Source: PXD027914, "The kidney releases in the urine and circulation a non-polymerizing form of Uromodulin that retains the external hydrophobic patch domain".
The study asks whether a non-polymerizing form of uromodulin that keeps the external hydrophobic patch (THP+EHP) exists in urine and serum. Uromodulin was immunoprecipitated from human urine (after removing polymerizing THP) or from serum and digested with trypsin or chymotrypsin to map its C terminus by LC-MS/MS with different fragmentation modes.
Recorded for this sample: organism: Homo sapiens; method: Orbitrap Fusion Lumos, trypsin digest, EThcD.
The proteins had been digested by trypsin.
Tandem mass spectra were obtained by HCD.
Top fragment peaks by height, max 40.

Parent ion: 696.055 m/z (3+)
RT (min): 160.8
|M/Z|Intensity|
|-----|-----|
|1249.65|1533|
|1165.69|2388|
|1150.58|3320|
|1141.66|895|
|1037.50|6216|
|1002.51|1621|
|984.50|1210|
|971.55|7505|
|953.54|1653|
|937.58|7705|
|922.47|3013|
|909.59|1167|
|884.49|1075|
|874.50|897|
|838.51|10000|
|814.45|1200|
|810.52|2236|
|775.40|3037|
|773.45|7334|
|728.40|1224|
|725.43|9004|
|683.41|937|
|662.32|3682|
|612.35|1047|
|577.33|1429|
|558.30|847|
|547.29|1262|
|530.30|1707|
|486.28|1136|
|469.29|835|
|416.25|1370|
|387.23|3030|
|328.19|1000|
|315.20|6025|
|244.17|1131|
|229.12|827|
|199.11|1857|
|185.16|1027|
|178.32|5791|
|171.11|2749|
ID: LGSLLAQMMGLPTPVYVAPK [0.99]
Formula: C96H160N22O25S2 | Bonds covered: 11 of 19 | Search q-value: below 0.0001 | Observed mass: 2085.143 Da | Order taken from the database: L1-G2, S3-Q7, P14-V15, Y16-V17, P19-K20
Fragment annotation: 244.17: y2 +PK, 315.20: y3 +A, 577.33: y5 +YV, 773.45: y7 +PV, 387.23: y7^2+, 874.50: y8 +T, 971.55: y9 +P, 486.28: y9^2+, 1141.66: y11 +GL, 171.11: b2 +LG, 683.41: b7, 814.45: b8 +M, 1002.51: b10 +MG, 953.54: y9-H2O, 984.50: b10-H2O, 530.30: internal PVYVA
Probable second peptide in the scan: LRDIGGLIVIDFIDMTPAK [z=3] - 416.25: y4, 547.29: y5, 612.35: b6, 662.32: y6, 725.43: b7, 775.40: y7, 838.51: b8, 922.47: y8, 937.58: b9, 1037.50: y9, 1150.58: y10, 1165.69: b11, 1249.65: y11